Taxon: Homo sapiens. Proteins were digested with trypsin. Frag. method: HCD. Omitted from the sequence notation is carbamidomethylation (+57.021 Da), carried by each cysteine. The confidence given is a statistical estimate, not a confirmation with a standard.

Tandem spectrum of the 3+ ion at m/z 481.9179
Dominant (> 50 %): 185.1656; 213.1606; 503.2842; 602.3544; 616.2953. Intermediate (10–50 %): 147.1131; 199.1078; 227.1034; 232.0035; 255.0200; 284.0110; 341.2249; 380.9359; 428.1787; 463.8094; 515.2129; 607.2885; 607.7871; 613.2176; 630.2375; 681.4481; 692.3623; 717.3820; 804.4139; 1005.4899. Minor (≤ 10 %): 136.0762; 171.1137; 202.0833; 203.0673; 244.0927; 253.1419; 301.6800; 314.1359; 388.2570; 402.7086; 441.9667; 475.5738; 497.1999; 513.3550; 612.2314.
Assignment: VLPESNSDVDQLK (0.99)
Calculated monoisotopic mass: 1442.7253 Da | Precursor error: +4.6 ppm | Bonds covered: 8 of 12 | Organism: Homo sapiens | Observed mass: 1442.732 Da | Order not shown by the fragments: V1-L2, P3-E4, S5-N6, Q11-L12
Ion assignments:
- 147.1131: y1
- 185.1656: a2
- 199.1078: int. PE-CO
- 202.0833: int. SN
- 203.0673: int. SD
- 213.1606: b2
- 227.1034: int. PE
- 244.0927: int. DQ
- 301.6800: y5^2
- 314.1359: int. PES
- 388.2570: y3
- 402.7086: y7^2
- 428.1787: int. PESN
- 503.2842: y4
- 515.2129: int. PESNS
- 602.3544: y5
- 607.2885: y11-H2O^2
- 607.7871: y11-NH3^2
- 616.2953: y11^2
- 630.2375: int. PESNSD
- 717.3820: y6
- 804.4139: y7
- 1005.4899: y9